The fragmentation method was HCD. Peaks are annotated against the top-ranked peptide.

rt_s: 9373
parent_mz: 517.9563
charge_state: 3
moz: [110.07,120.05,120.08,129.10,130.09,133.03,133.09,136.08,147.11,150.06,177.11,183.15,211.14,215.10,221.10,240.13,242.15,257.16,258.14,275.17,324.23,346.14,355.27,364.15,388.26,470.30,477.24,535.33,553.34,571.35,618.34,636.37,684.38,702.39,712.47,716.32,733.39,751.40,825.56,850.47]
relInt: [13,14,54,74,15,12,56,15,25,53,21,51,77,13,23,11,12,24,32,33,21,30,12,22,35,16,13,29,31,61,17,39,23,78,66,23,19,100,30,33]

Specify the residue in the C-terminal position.
Lysine, symbol K.

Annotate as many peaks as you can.
F immonium (120.08), y1-H2O+ (129.10), y1-NH3+ (130.09), y1+ (147.11), internal VD (215.10), internal LQ (242.15), y2-H2O+ (257.16), y2-NH3+ (258.14), y2+ (275.17), internal MVD (346.14), b3+ (355.27), internal DTF (364.15), y3+ (388.26), b4+ (470.30), internal DTFL (477.24), y4+ (535.33), b5-H2O+ (553.34), b5+ (571.35), y5+ (636.37), b6-H2O+ (684.38), b6+ (702.39), y6-H2O+ (733.39), y6+ (751.40), y7+ (850.47)

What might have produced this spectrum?
KLLDTMVDTFLQK (99%)

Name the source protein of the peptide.
Polyamine-modulated factor 1 (PMF1, Q6P1K2), residues 36 to 48.

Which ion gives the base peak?
It is y6+ at m/z 751.40: the last 6 residues (DTFLQK), charge 1+.

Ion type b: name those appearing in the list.
b3, b4, b5 and b6.